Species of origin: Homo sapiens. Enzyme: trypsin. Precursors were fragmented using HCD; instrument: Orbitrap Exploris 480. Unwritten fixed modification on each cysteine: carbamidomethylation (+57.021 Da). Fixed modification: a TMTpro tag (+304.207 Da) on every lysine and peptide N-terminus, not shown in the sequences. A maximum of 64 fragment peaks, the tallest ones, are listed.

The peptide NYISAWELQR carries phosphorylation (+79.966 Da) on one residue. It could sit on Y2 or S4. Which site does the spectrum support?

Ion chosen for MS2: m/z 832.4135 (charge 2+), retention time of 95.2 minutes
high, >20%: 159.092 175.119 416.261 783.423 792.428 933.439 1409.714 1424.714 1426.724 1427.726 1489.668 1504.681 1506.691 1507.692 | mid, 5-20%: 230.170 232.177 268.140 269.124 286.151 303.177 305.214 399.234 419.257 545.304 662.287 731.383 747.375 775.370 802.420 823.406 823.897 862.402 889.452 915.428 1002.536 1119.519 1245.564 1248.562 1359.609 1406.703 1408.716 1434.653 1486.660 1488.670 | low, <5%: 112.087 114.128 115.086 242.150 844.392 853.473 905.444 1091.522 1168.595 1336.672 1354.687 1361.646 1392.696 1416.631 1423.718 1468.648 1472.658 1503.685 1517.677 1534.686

Placement on Y2 fits b2+ at 662.287, b3+ at 775.370 and y7+ at 889.452; placement on S4 does not. With the modification at Y2, the peptide reads NY[Phospho]ISAWELQR.

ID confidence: 0.99
Peak annotations: 175.119 [y1+]; 303.177 [y2+]; 416.261 [y3+]; 545.304 [y4+]; 731.383 [y5+]; 802.420 [y6+]; 889.452 [y7+]; 1002.536 [y8+]; 1245.564 [y9+]; 419.257 [b1+]; 662.287 [b2+]; 775.370 [b3+]; 862.402 [b4+]; 933.439 [b5+]; 1119.519 [b6+]; 1248.562 [b7+]; 1361.646 [b8+]; 286.151 [y2-NH3+]; 399.234 [y3-NH3+]; 844.392 [b4-H2O+]; 915.428 [b5-H2O+]; 747.375 [a3+]; 905.444 [a5+]; 1091.522 [a6+]; 783.423 [parent-H3PO4++]; 823.406 [parent-H2O++]; 823.897 [parent-NH3++]; 112.087 [imm(R-NH3)]; 159.092 [imm(W)]; 305.214 [tag ion]